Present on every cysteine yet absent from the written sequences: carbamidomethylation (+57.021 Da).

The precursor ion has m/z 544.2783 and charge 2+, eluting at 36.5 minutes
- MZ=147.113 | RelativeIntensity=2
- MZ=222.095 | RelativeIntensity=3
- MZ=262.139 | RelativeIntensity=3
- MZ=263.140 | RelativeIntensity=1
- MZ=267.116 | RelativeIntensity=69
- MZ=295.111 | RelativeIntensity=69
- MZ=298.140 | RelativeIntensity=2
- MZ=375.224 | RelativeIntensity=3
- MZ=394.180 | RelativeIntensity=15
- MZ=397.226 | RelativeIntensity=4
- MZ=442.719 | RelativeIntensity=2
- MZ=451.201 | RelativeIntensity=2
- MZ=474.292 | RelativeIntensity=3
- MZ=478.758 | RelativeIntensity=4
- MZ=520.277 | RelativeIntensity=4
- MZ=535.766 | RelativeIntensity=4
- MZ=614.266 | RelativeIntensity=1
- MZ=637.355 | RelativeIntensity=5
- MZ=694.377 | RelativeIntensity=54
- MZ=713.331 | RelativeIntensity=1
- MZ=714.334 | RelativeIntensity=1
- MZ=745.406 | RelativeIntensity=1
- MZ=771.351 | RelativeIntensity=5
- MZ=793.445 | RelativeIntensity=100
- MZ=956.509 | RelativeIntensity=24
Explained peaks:
147.11  y1 +K
262.14  y2 +D
375.22  y3 +L
474.29  y4 +V
637.36  y5 +Y
694.38  y6 +G
793.45  y7 +V
397.23  y7(2+)
956.51  y8 +Y
478.76  y8(2+)
295.11  b2 +MY
394.18  b3 +V
451.20  b4 +G
614.27  b5 +Y
713.33  b6 +V
267.12  a2
535.77  precursor-17(2+)
263.14  int. YV
ID: MYVGYVLDK
Probability: 0.99
Mods: none
Molecular formula: C51H78N10O14S
Calculated monoisotopic mass: 1086.5420 Da
Error: +0.1 ppm
Cleavages seen: 8 of 8
Residues whose order the peaks leave open: none

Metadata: Experimental condition: run type: standard. The method of fragmentation was HCD. No biological sample was used; the peptides were synthesised.